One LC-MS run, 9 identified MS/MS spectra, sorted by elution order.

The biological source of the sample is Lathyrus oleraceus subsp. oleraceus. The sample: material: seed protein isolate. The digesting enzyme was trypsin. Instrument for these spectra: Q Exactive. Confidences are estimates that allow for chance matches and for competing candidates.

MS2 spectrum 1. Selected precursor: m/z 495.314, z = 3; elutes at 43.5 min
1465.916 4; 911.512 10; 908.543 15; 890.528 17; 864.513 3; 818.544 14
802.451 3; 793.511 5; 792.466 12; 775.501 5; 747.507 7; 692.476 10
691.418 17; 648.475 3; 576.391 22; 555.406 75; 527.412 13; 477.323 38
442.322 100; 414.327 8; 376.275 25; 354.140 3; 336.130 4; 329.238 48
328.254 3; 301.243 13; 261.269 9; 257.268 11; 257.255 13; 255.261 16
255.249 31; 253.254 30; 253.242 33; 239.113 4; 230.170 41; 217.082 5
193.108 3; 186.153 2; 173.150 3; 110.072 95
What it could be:
1) [TMT6plex]-VLIHTDVTK[TMT6plex] | firm
Elemental formula: C62[13C]8H120N14[15N]2O18
Neutral mass: 1482.920 Da
Explained peaks:
110.072	H immonium
217.082	internal TD
230.170	tag ion
239.113	internal HT
301.243	a1
329.238	b1
336.130	internal HTD-H2O
354.140	internal HTD
376.275	y1
414.327	a2
442.322	b2
477.323	y2
527.412	a3
555.406	b3
576.391	y3
691.418	y4
775.501	b5-H2O
792.466	y5
793.511	b5
890.528	b6-H2O
908.543	b6
911.512	y6-H2O

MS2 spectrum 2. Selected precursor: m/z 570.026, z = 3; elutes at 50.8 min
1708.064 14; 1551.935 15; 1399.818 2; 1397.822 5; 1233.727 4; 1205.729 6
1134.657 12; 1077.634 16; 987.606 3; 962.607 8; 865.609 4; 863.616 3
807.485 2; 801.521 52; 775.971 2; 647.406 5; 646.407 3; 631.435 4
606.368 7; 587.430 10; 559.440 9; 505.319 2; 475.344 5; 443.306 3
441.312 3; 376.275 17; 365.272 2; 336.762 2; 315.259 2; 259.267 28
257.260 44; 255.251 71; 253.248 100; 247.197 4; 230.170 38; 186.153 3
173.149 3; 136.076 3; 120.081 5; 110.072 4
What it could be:
1) [TMT6plex]-K[TMT6plex]LFDDGVVK[TMT6plex] | firm
Elemental formula: C71[13C]12H137N14[15N]3O20
Neutral mass: 1707.056 Da
Explained peaks:
120.081	F immonium
230.170	tag ion
376.275	y1
475.344	y2
587.430	b1
631.435	y4
962.607	b4
1077.634	b5
1134.657	b6
1205.729	a7
1233.727	b7
1708.064	p

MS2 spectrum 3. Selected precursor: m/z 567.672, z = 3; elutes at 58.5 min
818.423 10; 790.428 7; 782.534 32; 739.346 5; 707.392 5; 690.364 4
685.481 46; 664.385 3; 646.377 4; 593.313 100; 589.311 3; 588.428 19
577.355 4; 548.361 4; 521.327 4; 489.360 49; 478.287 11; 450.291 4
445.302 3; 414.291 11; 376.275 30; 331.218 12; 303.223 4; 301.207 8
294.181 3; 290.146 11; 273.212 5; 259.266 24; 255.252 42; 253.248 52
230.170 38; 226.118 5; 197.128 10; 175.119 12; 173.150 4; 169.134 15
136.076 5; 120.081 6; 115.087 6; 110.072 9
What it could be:
1) [TMT6plex]-TFDPQTPPVLK[TMT6plex] | firm
Elemental formula: C74[13C]8H131N15[15N]2O21
Neutral mass: 1699.994 Da
Explained peaks:
120.081	F immonium
169.134	internal PV-CO
197.128	internal PV
226.118	internal PQ
230.170	tag ion
294.181	internal PPV
303.223	a1
331.218	b1
376.275	y1
450.291	a2
478.287	b2
489.360	y2
588.428	y3
593.313	b3
685.481	y4
690.364	b4
782.534	y5
790.428	a5
818.423	b5

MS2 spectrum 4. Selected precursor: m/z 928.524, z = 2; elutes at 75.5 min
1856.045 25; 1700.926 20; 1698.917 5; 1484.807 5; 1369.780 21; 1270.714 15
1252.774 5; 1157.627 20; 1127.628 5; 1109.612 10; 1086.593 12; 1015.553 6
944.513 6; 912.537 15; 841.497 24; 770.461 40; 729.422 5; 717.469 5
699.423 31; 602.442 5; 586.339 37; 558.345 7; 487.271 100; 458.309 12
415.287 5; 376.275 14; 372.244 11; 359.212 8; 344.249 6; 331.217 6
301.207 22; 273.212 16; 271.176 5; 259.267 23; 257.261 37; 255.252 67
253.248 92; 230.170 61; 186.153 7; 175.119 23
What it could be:
1) [TMT6plex]-AADVIAAANTAAEVALR | firm
Elemental formula: C77[13C]4H139N22[15N]O26
Neutral mass: 1855.033 Da
Explained peaks:
175.119	y1
230.170	tag ion
271.176	y2-NH3
273.212	a1
301.207	b1
344.249	a2
372.244	b2
458.309	y4
487.271	b3
558.345	a4
586.339	b4
699.423	b5
729.422	y7
770.461	b6
841.497	b7
912.537	b8
944.513	y9
1015.553	y10
1086.593	y11
1109.612	b10-H2O
1127.628	b10
1157.627	y12
1270.714	y13
1369.780	y14
1484.807	y15
1856.045	p

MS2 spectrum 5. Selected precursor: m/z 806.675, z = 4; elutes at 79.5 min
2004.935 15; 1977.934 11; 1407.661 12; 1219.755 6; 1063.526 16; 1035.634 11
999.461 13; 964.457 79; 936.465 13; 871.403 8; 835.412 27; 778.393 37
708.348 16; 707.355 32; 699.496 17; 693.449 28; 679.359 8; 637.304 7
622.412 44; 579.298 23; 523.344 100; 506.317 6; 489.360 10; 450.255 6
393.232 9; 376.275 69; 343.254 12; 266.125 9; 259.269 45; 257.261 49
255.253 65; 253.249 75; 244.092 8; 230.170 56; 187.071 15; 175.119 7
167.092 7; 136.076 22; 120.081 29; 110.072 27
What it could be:
1) [TMT6plex]-YGEQAGEVTNEGFGAAGHAIGTALAVFK[TMT6plex] | firm
Elemental formula: C139[13C]8H225N35[15N]2O44
Neutral mass: 3222.671 Da
Explained peaks:
110.072	H immonium
120.081	F immonium
136.076	Y immonium
187.071	internal GE
230.170	tag ion
244.092	internal NE
266.125	internal AGH
376.275	y1
393.232	b1
450.255	b2
506.317	y2-NH3
523.344	y2
579.298	b3
622.412	y3
679.359	a4
693.449	y4
707.355	b4
778.393	b5
835.412	b6
936.465	a7
964.457	b7
1035.634	y8
1063.526	b8
1219.755	y10
1407.661	b11
2004.935	b18

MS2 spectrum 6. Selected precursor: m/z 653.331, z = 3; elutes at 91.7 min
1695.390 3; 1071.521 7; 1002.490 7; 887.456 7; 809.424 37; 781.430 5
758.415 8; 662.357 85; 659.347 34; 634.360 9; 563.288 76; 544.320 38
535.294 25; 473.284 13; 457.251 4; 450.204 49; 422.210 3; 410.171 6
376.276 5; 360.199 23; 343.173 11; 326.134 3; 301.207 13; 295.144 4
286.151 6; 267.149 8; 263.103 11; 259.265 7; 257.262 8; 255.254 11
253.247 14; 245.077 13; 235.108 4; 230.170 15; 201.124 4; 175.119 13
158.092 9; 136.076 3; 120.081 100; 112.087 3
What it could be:
1) [+229.1629]-AC[+45.9877]IVFFDEVDAIGGAR | good
Neutral mass: 1956.971 Da
Explained peaks:
112.087	R-NH3 immonium
120.081	F immonium
158.092	y1-NH3
175.119	y1
230.170	tag ion
235.108	internal FD-CO
245.077	internal DE
263.103	internal FD
267.149	internal FF-CO
286.151	y3-NH3
295.144	internal FF
301.207	b1
343.173	y4-NH3
360.199	y4
410.171	internal FFD
422.210	a2
450.204	b2
473.284	y5
535.294	a3
544.320	y6
563.288	b3
634.360	a4
659.347	y7
662.357	b4
758.415	y8
781.430	a5
809.424	b5
887.456	y9
1002.490	y10
1071.521	b7

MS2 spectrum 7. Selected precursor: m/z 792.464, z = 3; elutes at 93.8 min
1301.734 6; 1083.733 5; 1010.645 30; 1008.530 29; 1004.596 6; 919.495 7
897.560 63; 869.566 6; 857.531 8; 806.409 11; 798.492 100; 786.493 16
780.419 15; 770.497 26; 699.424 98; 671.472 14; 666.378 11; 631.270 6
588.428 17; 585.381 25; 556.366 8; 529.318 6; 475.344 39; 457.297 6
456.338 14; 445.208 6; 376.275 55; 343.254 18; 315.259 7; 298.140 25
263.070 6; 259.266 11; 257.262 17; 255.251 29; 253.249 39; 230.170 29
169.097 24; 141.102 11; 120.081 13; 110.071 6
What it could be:
1) [TMT6plex]-ILENVVLPAEFADM[Oxidation]LVK[TMT6plex] | firm
Elemental formula: C104[13C]8H185N21[15N]2O30S
Neutral mass: 2374.370 Da
Explained peaks:
120.081	F immonium
141.102	internal PA-CO
169.097	internal PA
230.170	tag ion
263.070	internal DM[Oxidation]
298.140	internal PAE
315.259	a1
343.254	b1
376.275	y1
445.208	internal PAEF
456.338	b2
475.344	y2
585.381	b3
588.428	y3
631.270	internal PAEFAD
699.424	b4
770.497	a5
786.493	y5-CH4SO
798.492	b5
857.531	y6-CH4SO
869.566	a6
897.560	b6
1004.596	y7-CH4SO
1010.645	b7
1301.734	y10-CH4SO

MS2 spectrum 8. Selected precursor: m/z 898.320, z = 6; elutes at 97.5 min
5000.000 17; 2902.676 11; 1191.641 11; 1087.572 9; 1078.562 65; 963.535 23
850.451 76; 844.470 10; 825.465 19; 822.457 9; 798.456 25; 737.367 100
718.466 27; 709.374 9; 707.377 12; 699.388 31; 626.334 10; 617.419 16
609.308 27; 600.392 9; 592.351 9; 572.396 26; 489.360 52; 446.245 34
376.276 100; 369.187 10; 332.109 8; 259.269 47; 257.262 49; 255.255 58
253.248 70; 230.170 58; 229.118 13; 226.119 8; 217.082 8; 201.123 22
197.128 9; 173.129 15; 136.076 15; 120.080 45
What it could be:
1) [TMT6plex]-TDYQLIDISEDGFVSLLTENGNTK[TMT6plex]DDLK[TMT6plex]LPTDDSLLTQIK[TMT6plex] | good
Elemental formula: C227[13C]16H395N51[15N]4O80
Neutral mass: 5383.876 Da
Explained peaks:
120.080	F immonium
136.076	Y immonium
173.129	internal IS-CO
201.123	internal IS
217.082	internal SE
229.118	internal ID
230.170	tag ion
332.109	internal SED
376.276	y1
446.245	b2
489.360	y2
600.392	y3-NH3
609.308	b3
617.419	y3
709.374	a4
718.466	y4
737.367	b4
822.457	a5
850.451	b5
963.535	b6
1078.562	b7
1191.641	b8
2902.676	y20

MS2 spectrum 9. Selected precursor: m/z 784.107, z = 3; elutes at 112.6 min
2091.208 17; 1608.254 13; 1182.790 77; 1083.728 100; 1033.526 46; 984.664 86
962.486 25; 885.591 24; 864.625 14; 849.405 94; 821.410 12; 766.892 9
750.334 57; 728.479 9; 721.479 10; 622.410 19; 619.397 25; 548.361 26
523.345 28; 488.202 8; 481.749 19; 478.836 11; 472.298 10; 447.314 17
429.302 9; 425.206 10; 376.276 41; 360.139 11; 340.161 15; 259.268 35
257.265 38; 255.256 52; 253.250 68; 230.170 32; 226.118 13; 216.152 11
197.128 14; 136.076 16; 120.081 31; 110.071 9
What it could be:
1) [+229.1629]-ELC[+45.9877]EVIALTEELLATAK[+229.1629] | good
Neutral mass: 2349.299 Da
Explained peaks:
230.170	tag ion
360.139	internal TEE
376.276	y1
429.302	y2-H2O
447.314	y2
472.298	b2
548.361	y3
619.397	y4
750.334	b4
821.410	a5
849.405	b5
962.486	b6
1033.526	b7